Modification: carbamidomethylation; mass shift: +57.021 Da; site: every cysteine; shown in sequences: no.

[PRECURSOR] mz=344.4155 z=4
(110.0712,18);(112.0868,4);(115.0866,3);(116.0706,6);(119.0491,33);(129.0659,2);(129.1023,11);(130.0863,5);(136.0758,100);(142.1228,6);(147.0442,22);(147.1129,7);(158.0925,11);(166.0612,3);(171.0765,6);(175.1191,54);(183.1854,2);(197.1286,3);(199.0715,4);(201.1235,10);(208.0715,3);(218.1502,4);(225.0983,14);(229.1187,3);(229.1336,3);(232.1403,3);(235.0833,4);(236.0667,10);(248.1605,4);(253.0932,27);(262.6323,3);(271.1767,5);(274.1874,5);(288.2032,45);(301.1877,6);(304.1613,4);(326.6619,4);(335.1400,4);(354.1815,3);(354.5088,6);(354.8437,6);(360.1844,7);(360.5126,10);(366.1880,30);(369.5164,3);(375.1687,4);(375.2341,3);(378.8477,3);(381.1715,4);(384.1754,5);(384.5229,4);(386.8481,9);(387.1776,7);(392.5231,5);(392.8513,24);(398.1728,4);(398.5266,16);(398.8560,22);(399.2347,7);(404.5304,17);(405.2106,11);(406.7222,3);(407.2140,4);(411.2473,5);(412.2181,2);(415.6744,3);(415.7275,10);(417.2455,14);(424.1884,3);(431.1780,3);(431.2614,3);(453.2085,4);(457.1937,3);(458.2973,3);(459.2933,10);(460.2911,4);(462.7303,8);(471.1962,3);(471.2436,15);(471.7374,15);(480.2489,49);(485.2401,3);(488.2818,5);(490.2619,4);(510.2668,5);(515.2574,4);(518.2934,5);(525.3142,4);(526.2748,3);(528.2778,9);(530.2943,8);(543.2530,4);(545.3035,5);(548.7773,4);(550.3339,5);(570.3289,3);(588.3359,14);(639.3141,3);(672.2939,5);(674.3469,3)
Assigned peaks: 175.1191 [y1 +R]; 288.2032 [y2 +L]; 417.2455 [y3 +E]; 545.3035 [y4 +Q]; 674.3469 [y5 +E]; 415.7275 [y6(2+) +R]; 480.2489 [y7(2+) +Q[+0.9840]]; 548.7773 [y8(2+) +H]; 366.1880 [y8(3+)]; 404.5304 [y9(3+) +D]; 415.6744 [b6(2+)]; 158.0925 [y1-NH3]; 271.1767 [y2-NH3]; 399.2347 [y3-H2O]; 528.2778 [y4-NH3]; 406.7222 [y6-H2O(2+)]; 407.2140 [y6-NH3(2+)]; 471.2436 [y7-H2O(2+)]; 471.7374 [y7-NH3(2+)]; 471.1962 [b7-NH3(2+)]; 225.0983 [int DH-CO]; 253.0932 [int DH]; 543.2530 [int Q[+0.9840]REQ]; 110.0712 [H immonium]; 112.0868 [R-NH3 immonium]; 136.0758 [Y immonium]
Match: YDHQ[+0.9840]REQELR
Probability: 0.99
Mods: deamidation on Q4
Formula: C57H87N19O21
Error: +0.4 ppm
Protein's organism: Homo sapiens
Neutral mass: 1373.633 Da
Stretches of unproven order: none

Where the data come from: Organism(s): Homo sapiens. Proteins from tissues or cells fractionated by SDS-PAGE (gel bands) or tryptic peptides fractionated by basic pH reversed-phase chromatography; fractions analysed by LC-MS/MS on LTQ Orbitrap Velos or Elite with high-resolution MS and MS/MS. Experimental condition: clinical group: histologically normal; time: adult; material: urinary bladder; extract: SDS-PAGE gel protein fractionation; method: gel fractionation, LTQ Orbitrap Elite; fraction: 17. Proteins were proteolysed with trypsin. The fragmentation method was HCD.